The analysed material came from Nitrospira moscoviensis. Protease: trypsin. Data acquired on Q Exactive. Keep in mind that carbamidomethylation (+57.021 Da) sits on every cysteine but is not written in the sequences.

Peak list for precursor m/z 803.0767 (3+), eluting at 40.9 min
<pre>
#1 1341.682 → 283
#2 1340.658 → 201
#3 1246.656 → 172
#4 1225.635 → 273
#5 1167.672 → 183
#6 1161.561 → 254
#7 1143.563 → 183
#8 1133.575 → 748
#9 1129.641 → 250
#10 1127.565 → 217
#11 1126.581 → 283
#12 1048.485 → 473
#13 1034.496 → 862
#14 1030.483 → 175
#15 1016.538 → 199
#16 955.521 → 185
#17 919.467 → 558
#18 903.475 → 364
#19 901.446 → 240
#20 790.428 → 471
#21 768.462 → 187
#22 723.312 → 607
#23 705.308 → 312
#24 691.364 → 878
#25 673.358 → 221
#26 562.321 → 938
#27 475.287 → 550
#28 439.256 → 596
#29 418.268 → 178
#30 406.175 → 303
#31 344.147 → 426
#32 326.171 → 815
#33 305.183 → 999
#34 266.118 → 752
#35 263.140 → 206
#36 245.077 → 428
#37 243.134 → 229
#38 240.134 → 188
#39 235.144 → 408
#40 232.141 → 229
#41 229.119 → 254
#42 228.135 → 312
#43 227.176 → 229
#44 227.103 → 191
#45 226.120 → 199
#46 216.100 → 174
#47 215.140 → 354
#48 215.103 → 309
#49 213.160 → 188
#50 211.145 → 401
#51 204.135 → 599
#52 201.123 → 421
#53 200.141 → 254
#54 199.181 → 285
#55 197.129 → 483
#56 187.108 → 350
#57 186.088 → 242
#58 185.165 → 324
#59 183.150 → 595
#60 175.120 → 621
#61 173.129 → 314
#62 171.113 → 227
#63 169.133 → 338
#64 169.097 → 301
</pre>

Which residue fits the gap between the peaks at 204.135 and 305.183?
Subtraction gives 101.048, which matches the residue mass of threonine (T) (101.048).

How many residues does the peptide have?
Its length is 23 residues.

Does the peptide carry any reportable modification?
No, none to report.

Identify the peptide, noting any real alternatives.
  VYGGQSMPVELIVDEVESGLTGK (confidence 0.99)

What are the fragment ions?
{"169.133": "internal-PV-CO", "171.113": "internal-GL", "185.165": "internal-IV-CO", "186.088": "internal-GQ", "187.108": "y2-NH3", "197.129": "internal-PV", "199.181": "internal-LI-CO", "201.123": "y4-NH3 2+", "204.135": "y2", "213.160": "internal-IV", "215.103": "internal-VD", "215.140": "internal-LT", "216.100": "internal-QS", "227.176": "internal-LI", "229.119": "internal-VE", "235.144": "a2", "243.134": "internal-EL", "245.077": "internal-DE", "263.140": "b2", "305.183": "y3", "326.171": "internal-PVE", "344.147": "internal-VDE", "406.175": "internal-YGGQ", "418.268": "y4", "439.256": "internal-PVEL", "475.287": "y5", "562.321": "y6", "673.358": "y7-H2O", "691.364": "y7", "705.308": "b7-H2O", "723.312": "b7", "790.428": "y8", "919.467": "y9", "1030.483": "b10-H2O", "1034.496": "y10", "1048.485": "b10", "1133.575": "y11", "1143.563": "b11-H2O", "1161.561": "b11", "1246.656": "y12"}

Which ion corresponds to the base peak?
Identity of m/z 305.183: y3 - the last 3 residues (TGK), charge 1+.